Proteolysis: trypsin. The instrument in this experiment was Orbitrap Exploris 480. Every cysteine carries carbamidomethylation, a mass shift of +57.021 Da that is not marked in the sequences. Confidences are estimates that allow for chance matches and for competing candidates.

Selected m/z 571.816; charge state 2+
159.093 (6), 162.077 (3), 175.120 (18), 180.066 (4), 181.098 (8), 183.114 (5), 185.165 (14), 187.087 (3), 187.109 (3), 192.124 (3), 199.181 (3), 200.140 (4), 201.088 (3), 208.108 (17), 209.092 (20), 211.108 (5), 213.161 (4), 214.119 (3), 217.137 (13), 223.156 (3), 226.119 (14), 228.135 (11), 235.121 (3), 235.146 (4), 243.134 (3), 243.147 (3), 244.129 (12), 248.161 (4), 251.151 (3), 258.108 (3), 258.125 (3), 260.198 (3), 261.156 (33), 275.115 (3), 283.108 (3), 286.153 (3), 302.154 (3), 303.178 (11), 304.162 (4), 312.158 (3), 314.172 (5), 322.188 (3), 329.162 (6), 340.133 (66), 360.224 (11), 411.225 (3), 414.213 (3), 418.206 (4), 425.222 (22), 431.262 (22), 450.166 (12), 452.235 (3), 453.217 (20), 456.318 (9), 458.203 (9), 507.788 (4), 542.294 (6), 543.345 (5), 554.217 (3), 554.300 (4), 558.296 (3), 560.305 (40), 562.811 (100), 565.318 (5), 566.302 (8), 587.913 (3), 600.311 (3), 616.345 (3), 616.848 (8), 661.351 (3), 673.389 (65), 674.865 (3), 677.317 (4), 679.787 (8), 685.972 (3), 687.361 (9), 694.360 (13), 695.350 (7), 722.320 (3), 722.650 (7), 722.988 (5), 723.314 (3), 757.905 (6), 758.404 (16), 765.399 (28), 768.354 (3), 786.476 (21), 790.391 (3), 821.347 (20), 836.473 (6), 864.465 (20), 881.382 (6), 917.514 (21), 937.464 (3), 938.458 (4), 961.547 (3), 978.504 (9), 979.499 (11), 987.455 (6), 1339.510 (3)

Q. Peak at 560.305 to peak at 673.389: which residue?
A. The gap comes to 113.084. The residue that fits is leucine or isoleucine (L/I), residue mass 113.084.

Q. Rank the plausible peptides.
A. QPMLLEAVNK
Match confidence: 0.99
Alternative assignments: none

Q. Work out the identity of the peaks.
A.
  201.09 int(EA)
  208.11 b2-H2O
  209.09 b2-NH3
  214.12 int(VN)
  226.12 b2
  243.13 int(LE)
  243.15 y2-H2O
  244.13 y2-NH3
  261.16 y2
  314.17 int(LEA)
  329.16 a3
  340.13 b3-NH3
  360.22 y3
  431.26 y4
  452.24 b4-H2O
  453.22 b4-NH3
  507.79 y9++
  542.29 y5-H2O
  560.31 y5
  562.81 parent-H2O++
  565.32 b5-H2O
  566.30 b5-NH3
  673.39 y6
  694.36 b6-H2O
  695.35 b6-NH3
  765.40 b7-H2O
  786.48 y7
  864.47 b8-H2O
  917.51 y8
  978.50 b9-H2O
  979.50 b9-NH3